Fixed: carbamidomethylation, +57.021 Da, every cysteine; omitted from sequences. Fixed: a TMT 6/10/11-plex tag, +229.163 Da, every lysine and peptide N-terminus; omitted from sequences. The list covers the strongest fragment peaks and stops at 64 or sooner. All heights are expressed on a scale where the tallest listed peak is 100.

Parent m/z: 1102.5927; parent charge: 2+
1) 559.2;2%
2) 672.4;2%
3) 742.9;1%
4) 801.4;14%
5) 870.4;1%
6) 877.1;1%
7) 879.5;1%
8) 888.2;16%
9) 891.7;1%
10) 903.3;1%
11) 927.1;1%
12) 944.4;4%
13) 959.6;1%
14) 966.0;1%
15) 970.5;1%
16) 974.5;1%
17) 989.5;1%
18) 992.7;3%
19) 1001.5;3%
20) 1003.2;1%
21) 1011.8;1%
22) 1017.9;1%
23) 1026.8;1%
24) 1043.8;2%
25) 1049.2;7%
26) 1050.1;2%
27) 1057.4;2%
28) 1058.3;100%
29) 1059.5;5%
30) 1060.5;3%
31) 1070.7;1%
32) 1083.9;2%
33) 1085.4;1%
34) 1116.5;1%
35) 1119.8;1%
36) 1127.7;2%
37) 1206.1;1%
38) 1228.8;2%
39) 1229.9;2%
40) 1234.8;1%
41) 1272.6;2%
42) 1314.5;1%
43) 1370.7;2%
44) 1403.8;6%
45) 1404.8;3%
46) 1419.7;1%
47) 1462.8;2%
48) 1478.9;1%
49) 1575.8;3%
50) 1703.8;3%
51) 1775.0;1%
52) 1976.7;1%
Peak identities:
mz,ion
801.4,b6
888.2,b15++
1058.3,b18++
1127.7,b9
1228.8,b10
1229.9,b10 M+1
1403.8,y13
1404.8,y13 M+1
1575.8,b13
1703.8,b14
Possible peptides:
* GNTGLEPTQTSFLQALNIA, 0.99
Mods: only the fixed ones
Cleavages seen: 7 of 18
Source protein: 60S acidic ribosomal protein P0 (PAPYR_723, A0ABQ8UW67)
Location: 129-147
Taxon: Paratrimastix pyriformis
Order not shown by the fragments: G1-E6, P7-Q9, S11-L13, L16-I18

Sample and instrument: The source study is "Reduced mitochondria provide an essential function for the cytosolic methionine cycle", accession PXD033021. The biological material was derived from Paratrimastix pyriformis. Experimental condition: material: cells; tmt channels: differential centrifugation subcellular fractions (LOPIT). Digestion was done with trypsin. MS2 spectra: CID, acquired on Orbitrap Fusion. Low-resolution MS/MS; allow 0.5 m/z on fragment masses.